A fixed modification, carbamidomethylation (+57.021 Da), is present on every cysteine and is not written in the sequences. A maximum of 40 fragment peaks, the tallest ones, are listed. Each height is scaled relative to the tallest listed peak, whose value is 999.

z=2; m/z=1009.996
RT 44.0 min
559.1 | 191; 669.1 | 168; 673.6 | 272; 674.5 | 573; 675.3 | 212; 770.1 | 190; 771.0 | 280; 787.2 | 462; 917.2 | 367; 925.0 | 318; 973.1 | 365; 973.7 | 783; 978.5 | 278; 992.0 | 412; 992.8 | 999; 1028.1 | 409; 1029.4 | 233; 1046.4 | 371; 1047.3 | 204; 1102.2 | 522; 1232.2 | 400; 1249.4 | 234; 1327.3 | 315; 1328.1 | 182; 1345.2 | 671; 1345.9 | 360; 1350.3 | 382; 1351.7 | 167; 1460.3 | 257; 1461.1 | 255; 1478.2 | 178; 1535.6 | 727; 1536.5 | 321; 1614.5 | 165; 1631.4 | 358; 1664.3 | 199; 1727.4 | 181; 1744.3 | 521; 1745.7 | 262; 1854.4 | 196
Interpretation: AVALENATM[Oxidation]EWIDGNLGAK
Match probability: 99%
Next best: -
Formula: C87H139N23O30S
Calculated mass: 2017.9779 Da
Share of listed intensity explained: 60%
Cleavages seen: 12 of 18
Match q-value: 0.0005
Source protein: Iron-regulated ABC transporter membrane component SufB (C8U37_11210, A0A2T5IIW4)
Location: 275-293
Organism: Trichococcus patagoniensis
Labelled peaks: 559.1 y6 | 669.1 b7 | 770.1 b8 | 787.2 y8 | 917.2 b9 | 925.0 y17^2+ | 973.1 y9 | 1046.4 b10 | 1047.3 b10 iso1 | 1102.2 y10 | 1232.2 b11 | 1249.4 y11 | 1327.3 b12-18 | 1345.2 b12 | 1350.3 y12 | 1460.3 b13 | 1461.1 b13 iso1 | 1535.6 y14 | 1536.5 y14 iso1 | 1614.5 b15-17 | 1631.4 b15 | 1664.3 y15 | 1727.4 b16-17 | 1744.3 b16 | 1854.4 b18-18

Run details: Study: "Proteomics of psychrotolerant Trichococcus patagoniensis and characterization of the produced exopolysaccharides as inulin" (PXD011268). Species: Trichococcus patagoniensis. Cells lysed by French press; 40 µg protein run briefly on SDS gel, Coomassie stained, reduced and carbamidomethylated, cut into 4 slices, in-gel trypsin digestion; nanoLC–LTQ-Orbitrap XL MS/MS. Digestion of the proteins employed trypsin. Fragmented using CID. Expect fragment mass errors of up to 0.5 m/z.